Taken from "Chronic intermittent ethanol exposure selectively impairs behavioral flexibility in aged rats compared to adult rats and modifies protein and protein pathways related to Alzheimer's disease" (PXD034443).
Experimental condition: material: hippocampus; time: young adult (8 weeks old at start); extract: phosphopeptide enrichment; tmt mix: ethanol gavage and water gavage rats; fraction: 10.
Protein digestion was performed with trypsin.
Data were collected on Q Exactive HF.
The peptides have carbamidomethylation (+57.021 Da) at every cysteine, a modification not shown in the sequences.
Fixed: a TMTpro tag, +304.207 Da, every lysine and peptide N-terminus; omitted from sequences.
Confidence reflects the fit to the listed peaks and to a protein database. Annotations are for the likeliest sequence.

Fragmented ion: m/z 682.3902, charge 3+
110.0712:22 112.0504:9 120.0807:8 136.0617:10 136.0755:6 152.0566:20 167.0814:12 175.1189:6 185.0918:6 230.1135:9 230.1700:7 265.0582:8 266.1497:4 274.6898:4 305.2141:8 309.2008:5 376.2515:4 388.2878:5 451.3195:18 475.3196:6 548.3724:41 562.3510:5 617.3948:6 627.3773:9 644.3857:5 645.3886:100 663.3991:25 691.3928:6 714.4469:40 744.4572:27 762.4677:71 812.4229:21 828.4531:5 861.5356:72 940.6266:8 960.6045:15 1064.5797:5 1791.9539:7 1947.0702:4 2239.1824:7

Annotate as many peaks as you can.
[(451.3195, "y1 +K"), (548.3724, "y2 +P"), (274.6898, "y2++"), (812.4229, "y4 +PS(+79.97)"), (376.2515, "b1 +A"), (475.3196, "b2 +V"), (562.3510, "b3 +S"), (663.3991, "b4 +T"), (762.4677, "b5 +V"), (861.5356, "b6 +V"), (960.6045, "b7 +V"), (617.3948, "y3-H3PO4"), (309.2008, "y3-H3PO4++"), (714.4469, "y4-H3PO4"), (645.3886, "b4-H2O"), (744.4572, "b5-H2O"), (265.0582, "int. PS(+79.97)"), (305.2141, "cleaved tag")]

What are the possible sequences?
AVSTVVVTTAPS(+79.97)PK
Confidence: 99%

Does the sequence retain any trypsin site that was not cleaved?
There are none.

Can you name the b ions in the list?
b1, b2, b3, b4, b5, b6 and b7.

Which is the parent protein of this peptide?
Nuclear factor related to kappa-B-binding protein (Nfrkb, D4A421), residues 1290 to 1303.